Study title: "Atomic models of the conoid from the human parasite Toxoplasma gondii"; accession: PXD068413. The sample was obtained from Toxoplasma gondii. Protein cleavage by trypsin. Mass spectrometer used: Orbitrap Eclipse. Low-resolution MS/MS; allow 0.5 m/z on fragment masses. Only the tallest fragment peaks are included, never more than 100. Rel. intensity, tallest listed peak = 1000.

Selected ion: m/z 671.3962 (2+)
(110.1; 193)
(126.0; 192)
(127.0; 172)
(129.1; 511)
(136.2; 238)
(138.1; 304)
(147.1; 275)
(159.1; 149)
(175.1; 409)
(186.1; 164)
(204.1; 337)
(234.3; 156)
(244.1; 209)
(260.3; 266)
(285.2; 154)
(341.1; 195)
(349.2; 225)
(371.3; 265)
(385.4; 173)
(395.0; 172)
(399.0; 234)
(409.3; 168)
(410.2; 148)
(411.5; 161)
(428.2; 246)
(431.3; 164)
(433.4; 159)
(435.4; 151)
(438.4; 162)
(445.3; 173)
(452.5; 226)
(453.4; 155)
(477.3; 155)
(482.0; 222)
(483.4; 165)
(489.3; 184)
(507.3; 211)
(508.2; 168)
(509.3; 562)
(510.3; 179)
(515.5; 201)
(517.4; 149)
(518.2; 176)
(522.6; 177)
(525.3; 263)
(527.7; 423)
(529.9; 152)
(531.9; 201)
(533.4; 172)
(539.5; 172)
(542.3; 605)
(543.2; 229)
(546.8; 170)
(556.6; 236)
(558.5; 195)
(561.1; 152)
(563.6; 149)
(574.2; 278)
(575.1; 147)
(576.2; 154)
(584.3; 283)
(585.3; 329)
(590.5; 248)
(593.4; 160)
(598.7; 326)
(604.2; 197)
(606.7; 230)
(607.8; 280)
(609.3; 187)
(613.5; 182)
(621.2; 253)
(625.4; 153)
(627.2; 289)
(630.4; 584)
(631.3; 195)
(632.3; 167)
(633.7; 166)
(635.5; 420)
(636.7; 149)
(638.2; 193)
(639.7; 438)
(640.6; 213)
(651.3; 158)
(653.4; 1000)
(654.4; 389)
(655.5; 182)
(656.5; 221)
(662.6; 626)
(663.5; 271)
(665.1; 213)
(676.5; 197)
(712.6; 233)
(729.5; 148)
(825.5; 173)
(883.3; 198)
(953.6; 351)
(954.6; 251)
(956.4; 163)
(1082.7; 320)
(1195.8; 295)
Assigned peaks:
- 147.1: y1 +K
- 260.3: y2 +L
- 517.4: y4 +QE
- 630.4: y5 +I
- 729.5: y6 +V
- 593.4: y10++
- 285.2: b2 +RK
- 542.3: b4 +QE
- 825.5: b7 +AVI
- 953.6: b8 +Q
- 1082.7: b9 +E
- 525.3: b4-NH3
- 385.4: a3
- 129.1: a1 or y1-H2O
- 662.6: precursor-H2O++
- 543.2: b4 M+1
- 631.3: y5 M+1
- 954.6: b8 M+1
Best match: RKQEAVIQELK (99%)
Protein match: Microneme protein MIC10 (MIC10, A0A125YLT9)
Protein positions: 108-118
Protein's organism: Toxoplasma gondii
Observed mass: 1340.778 Da
Order not fixed by the main ion series: Q3-E4